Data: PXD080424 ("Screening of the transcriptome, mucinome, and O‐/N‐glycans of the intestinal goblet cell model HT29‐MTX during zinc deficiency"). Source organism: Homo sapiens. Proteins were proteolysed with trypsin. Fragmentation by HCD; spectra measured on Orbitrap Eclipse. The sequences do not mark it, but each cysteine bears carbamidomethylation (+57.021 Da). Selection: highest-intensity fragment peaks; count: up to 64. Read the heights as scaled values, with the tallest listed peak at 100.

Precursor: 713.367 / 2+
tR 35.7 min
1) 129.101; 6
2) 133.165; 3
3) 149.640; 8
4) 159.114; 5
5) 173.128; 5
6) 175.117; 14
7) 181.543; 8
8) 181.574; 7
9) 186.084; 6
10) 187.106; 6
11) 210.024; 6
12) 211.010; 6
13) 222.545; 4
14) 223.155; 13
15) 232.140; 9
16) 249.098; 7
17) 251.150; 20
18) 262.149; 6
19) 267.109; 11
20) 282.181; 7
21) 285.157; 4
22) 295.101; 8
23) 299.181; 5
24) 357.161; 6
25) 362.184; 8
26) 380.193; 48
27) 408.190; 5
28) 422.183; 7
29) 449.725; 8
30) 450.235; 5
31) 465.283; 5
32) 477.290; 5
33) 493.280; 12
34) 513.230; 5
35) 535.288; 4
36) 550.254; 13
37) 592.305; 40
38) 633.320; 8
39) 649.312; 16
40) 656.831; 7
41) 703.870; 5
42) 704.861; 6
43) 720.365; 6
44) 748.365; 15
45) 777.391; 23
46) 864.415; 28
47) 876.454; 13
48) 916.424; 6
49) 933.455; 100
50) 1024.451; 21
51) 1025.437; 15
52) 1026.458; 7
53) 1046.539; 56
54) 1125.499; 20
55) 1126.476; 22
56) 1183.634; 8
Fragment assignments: 933.455 (y(8)) | 1046.539 (y(9)) | 380.193 (b(3)) | 592.305 (y(10)++) | 251.150 (int HL) | 649.312 (y(5)) | 748.365 (y(6)) | 175.117 (y(1)) | 223.155 (int HL-CO) | 493.280 (b(4)) | 267.109 (int EH) | 362.184 (b(3)-H2O) | 249.098 (int EH-H2O) | 422.183 (y(3)) | 656.831 (y(11)++) | 916.424 (y(8)-NH3) | 704.861 (p-NH3++) | 262.149 (y(2)) | 465.283 (a(4)) | 285.157 (int GQV)
Top hit: IEHLGQVVQCSR
Reliability: almost certain, 99%
Theoretical neutral mass: 1424.7194 Da | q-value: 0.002 | Protein: Mucin-5AC (MUC5AC, P98088) | Protein's organism: Homo sapiens | Precursor neutral mass: 1424.719 Da